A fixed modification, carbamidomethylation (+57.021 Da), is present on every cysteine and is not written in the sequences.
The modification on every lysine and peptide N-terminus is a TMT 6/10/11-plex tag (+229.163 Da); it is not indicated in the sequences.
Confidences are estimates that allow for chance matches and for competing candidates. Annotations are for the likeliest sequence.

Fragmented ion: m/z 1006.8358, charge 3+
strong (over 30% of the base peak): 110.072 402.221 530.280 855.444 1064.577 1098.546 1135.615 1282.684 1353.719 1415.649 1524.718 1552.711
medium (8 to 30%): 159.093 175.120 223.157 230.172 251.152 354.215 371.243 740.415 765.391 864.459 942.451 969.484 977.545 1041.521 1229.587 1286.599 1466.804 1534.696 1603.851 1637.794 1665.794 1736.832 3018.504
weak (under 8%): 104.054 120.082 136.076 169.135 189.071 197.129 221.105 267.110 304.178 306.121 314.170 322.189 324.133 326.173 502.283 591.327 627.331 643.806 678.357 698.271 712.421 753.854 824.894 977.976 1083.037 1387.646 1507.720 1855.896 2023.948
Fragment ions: M immonium (104.054), H immonium (110.072), F immonium (120.082), Y immonium (136.076), W immonium (159.093), int PV-CO (169.135), y1 (175.120), int GM (189.071), int PV (197.129), int HL-CO (223.157), tag ion (230.172), int HL (251.152), int EH (267.110), int GEH-H2O (306.121), int HLA (322.189), int GEH (324.133), int PLD (326.173), y3-NH3 (354.215), y3 (371.243), b2 (402.221), a3 (502.283), b3 (530.280), y5 (591.327), b4 (627.331), y6 (678.357), a5 (712.421), b5 (740.415), y7 (765.391), b13-NH3++ (824.894), b6 (855.444), y8 (864.459), b15++ (942.451), y9 (977.545), b16++ (977.976), b7 (1041.521), y10 (1064.577), b8 (1098.546), y11 (1135.615), b9 (1229.587), y12 (1282.684), b10 (1286.599), y13 (1353.719), b11 (1415.649), y14 (1466.804), a12 (1524.718), b12-H2O (1534.696), b12 (1552.711), y15 (1603.851), a13 (1637.794), b13 (1665.794), b14 (1736.832), b17-H2O (2023.948), precursor (3018.504)
Ranking:
#1 GDQPLDWGMGEHLAFASLVSSGYPVR 99%
Calculated mass: 3017.4908 Da | Mass error: -1.7 ppm | Bonds covered: 22 of 25 | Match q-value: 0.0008 | Protein match: 2-oxoglutarate dehydrogenase E1 component (odhA, Q59106) | Position in protein: 593-618 | Observed mass: 3017.486 Da

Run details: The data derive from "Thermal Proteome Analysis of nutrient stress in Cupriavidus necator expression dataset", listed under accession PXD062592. Taxon: Cupriavidus necator H16. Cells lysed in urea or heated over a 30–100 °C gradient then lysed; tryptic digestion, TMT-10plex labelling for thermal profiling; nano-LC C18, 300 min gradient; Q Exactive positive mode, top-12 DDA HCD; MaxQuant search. The sample: strain: H16; material: cells. Digested with trypsin. MS/MS acquired on Q Exactive. The software merged each recognised isotope cluster into one peak at charge 1.